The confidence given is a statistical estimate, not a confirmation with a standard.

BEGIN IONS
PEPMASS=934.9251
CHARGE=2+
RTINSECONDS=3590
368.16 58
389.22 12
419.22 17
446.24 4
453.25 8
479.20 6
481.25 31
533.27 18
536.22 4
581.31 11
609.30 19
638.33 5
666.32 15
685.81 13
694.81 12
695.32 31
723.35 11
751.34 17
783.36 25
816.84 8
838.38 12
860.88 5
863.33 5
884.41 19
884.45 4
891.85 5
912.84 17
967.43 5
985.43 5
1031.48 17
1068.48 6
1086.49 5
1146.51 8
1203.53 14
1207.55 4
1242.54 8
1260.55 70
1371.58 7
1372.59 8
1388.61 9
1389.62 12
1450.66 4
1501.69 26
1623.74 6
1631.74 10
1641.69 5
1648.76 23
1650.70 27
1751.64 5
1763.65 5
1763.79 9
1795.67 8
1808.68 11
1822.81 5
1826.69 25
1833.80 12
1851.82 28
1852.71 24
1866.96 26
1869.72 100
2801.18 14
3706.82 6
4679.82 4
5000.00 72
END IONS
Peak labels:
y5: 419.22
y6: 533.27
y8: 783.36
y9: 884.41
y10: 1031.48
y11: 1146.51
y12: 1203.53
y13: 1260.55
y14: 1388.61
y14 2+: 694.81
y15: 1501.69
y15 2+: 751.34
y16: 1648.76
b3: 368.16
b4: 481.25
b5: 609.30
b6: 666.32
b7: 723.35
b8: 838.38
b9: 985.43
b10: 1086.49
y13-H2O: 1242.54
y14-NH3: 1371.58
y14-H2O 2+: 685.81
y16-NH3: 1631.74
b9-H2O: 967.43
b10-H2O: 1068.48
a4: 453.25
a5: 581.31
a6: 638.33
internal FLQ: 389.22
internal FLQG: 446.24
y14-NH3 iso1: 1372.59
y14 iso1: 1389.62
Likeliest peptide: GYFLQGGDFTSYNGTGGK (0.99)
Modified residues: none | Calculated monoisotopic mass: 1867.8377 Da | Precursor error: -1.1 ppm | Observed mass: 1867.836 Da | Order taken from the database: G1-Y2, S11-Y12, G14-K18

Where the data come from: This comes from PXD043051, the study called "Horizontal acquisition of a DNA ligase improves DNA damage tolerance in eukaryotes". Sample: Adineta vaga. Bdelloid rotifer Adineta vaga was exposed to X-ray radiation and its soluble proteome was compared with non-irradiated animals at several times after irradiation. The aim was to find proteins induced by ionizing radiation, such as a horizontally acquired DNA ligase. Cleaved with trypsin. The data come from timsTOF Pro.